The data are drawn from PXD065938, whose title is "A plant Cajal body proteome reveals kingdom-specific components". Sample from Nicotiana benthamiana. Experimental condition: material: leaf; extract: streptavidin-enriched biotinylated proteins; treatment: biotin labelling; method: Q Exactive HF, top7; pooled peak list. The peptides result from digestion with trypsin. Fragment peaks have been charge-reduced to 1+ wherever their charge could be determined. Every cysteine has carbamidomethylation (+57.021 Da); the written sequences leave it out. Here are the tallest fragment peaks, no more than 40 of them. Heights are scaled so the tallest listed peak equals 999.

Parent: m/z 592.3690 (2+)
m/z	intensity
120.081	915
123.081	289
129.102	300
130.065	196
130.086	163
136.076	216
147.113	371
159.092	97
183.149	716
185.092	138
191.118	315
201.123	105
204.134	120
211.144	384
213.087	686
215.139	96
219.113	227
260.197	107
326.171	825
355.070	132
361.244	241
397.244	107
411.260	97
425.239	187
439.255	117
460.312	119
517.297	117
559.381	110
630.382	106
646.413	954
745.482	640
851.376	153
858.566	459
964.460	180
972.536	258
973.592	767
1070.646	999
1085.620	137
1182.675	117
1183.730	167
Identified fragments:
129.102	y1-H2O
130.086	y1-NH3
147.113	y1
183.149	a2
185.092	internal PD-CO
201.123	internal VT
211.144	b2
213.087	internal PD
215.139	internal TL
260.197	y2
326.171	b3
361.244	y3
411.260	a4
425.239	internal PDLV
439.255	b4
460.312	y4
559.381	y5
646.413	y6
745.482	y7
858.566	y8
973.592	y9
1070.646	y10
1183.730	precursor
Rank 1: LPDLVSVVTLK
Estimated probability: 99%
Modified residues: none | Formula: C55H98N12O16 | Precursor mass error: +0.9 ppm | Bond coverage: 10 of 10 | Precursor neutral mass: 1182.723 Da | Order taken from the database: none